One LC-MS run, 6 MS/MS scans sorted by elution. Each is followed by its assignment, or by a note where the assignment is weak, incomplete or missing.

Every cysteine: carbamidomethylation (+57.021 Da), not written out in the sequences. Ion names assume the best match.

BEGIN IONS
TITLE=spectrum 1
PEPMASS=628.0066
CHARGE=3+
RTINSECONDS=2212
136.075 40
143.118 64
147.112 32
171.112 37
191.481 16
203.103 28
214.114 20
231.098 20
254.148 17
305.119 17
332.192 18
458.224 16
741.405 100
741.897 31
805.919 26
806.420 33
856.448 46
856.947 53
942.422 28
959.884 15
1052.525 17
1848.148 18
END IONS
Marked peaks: 147.112 [y1 +K], 332.192 [y3 +NA], 741.405 [y14++], 805.919 [y15++ +E], 856.448 [y16++ +T], 171.112 [b2 +AV], 458.224 [b5 +TEG], 254.148 [b3-H2O], 143.118 [a2], 203.103 [int. TE-CO], 231.098 [int. TE], 806.420 [y15++ iso1], 856.947 [y16++ iso1]
Hits:
1. AVTEGPAAVREQLEVNAK (90%)
Precursor mass error: +1.3 ppm
Share of listed intensity explained: 71%

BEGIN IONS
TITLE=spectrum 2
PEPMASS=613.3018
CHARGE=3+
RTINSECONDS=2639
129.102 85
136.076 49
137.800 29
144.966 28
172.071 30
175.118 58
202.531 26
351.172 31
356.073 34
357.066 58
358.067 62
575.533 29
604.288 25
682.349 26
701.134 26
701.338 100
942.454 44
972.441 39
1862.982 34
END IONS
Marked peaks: 175.118 [y1 +R], 604.288 [y4 +EYH], 701.338 [y5 +P], 351.172 [y5++], 136.076 [imm. Y]
Hits:
1. KGEFSDGGVFLPEYHR (60%)

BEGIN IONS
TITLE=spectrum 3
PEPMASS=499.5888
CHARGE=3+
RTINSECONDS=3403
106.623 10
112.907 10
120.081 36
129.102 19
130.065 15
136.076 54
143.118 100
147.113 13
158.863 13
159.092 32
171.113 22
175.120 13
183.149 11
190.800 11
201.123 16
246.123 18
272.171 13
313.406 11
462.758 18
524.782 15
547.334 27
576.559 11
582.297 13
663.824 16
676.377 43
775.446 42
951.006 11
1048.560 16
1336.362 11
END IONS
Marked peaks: 175.120 [y1 +R], 272.171 [y2 +P], 547.334 [y4 +KF], 676.377 [y5 +E], 775.446 [y6 +V], 1048.560 [y8 +SW], 524.782 [y8++], 582.297 [y9++ +D], 663.824 [y10++ +Y], 171.113 [b2 +AV], 143.118 [a2], 120.081 [imm. F], 136.076 [imm. Y], 159.092 [imm. W]
Hits:
1. AVYDSWVEKFPR (99%)
Precursor mass error: -0.9 ppm
Share of listed intensity explained: 69%

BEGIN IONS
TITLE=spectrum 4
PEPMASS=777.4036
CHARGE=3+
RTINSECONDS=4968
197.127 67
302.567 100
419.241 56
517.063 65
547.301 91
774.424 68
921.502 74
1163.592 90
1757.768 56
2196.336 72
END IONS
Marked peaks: 419.241 [y3 +MIR], 547.301 [y5 +GA], 774.424 [y7 +NI], 1163.592 [y11], 197.127 [b2 +VP]
Hits:
1. VPGTPYQLDPVNGAFNIGAMIR (90%)
Precursor mass error: +0.0 ppm
Share of listed intensity explained: 50%

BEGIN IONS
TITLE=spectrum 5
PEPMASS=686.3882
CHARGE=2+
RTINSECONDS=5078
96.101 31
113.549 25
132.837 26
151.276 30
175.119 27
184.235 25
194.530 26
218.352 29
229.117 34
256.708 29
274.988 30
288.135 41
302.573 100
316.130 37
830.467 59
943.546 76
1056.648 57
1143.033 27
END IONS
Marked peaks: 175.119 [y1 +R], 830.467 [y7], 943.546 [y8 +L], 1056.648 [y9 +L], 316.130 [b2 +EW], 288.135 [a2], 229.117 [int. DI]
Hits:
1. EWLLNDILLSR (90%)
Precursor mass error: +4.4 ppm
Share of listed intensity explained: 47%

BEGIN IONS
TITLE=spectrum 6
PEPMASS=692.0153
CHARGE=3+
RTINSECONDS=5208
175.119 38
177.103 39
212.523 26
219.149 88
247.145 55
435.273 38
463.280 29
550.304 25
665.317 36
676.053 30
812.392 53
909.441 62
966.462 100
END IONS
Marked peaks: 175.119 [y1 +R], 435.273 [y3 +IF], 550.304 [y4 +D], 665.317 [y5 +D], 812.392 [y6 +F], 909.441 [y7 +P], 966.462 [y8 +G], 247.145 [b2 +FV], 219.149 [a2]
Hits:
1. FVIVADFTSQGPFDDIFR (90%)
Precursor mass error: +1.6 ppm
Share of listed intensity explained: 80%

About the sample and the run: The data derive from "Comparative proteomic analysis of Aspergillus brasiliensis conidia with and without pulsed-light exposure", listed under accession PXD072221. The sample was prepared from Aspergillus brasiliensis CBS 101740. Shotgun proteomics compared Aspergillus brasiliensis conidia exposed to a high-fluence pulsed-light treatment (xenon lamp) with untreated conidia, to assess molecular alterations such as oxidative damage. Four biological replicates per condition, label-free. Proteins briefly migrated in SDS-PAGE, excised as a single band, cysteines alkylated, trypsin digested; label-free LC-MS/MS on a Q Exactive HF. Conditions of this sample: strain: CBS 101740; material: conidia; treatment: untreated control; dose: 0 J/cm2. The protease used was trypsin. Recorded on Q Exactive HF.